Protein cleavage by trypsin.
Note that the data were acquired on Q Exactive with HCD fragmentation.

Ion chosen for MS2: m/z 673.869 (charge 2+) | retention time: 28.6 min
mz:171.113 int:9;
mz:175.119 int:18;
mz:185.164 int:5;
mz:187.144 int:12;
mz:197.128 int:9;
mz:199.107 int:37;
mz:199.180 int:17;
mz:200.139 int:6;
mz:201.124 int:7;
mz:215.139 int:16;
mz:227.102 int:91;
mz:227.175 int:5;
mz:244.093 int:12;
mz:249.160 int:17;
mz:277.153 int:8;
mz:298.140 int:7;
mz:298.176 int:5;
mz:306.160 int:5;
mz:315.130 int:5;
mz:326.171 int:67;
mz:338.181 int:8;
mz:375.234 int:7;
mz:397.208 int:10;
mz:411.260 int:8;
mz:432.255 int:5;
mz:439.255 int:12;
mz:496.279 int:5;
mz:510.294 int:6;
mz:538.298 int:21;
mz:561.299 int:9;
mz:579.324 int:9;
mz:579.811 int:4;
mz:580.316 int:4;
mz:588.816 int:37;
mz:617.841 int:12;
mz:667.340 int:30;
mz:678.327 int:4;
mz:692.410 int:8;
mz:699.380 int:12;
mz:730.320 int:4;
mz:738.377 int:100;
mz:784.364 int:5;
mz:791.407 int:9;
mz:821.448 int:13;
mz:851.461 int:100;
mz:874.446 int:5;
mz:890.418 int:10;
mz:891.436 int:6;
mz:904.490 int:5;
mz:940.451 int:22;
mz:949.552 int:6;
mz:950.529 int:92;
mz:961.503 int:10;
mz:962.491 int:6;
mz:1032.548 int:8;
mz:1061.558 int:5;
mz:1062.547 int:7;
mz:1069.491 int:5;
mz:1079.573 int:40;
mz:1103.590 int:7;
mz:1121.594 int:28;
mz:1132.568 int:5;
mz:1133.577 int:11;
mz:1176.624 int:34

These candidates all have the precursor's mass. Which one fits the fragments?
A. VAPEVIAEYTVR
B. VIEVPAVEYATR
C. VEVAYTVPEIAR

A
Series b and y, matched ions: 13 for A, 2 for B and 1 for C.

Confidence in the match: very high, 99%
Peak assignments:
ion	m/z
b(2)	171.113
y(1)	175.119
PE-CO internal	199.107
TV internal	201.124
PE internal	227.102
APE internal	298.140
PEV internal	326.171
y(3)	375.234
b(4)	397.208
PEVI internal	439.255
b(5)	496.279
PEVIA internal	510.294
y(4)	538.298
y(10)-H2O++	579.811
y(10)-H2O++ M+1	580.316
y(10)++	588.816
y(5)	667.340
y(6)	738.377
y(7)	851.461
y(8)	950.529
y(9)-H2O	1061.558
y(9)-NH3	1062.547
y(9)	1079.573
y(10)	1176.624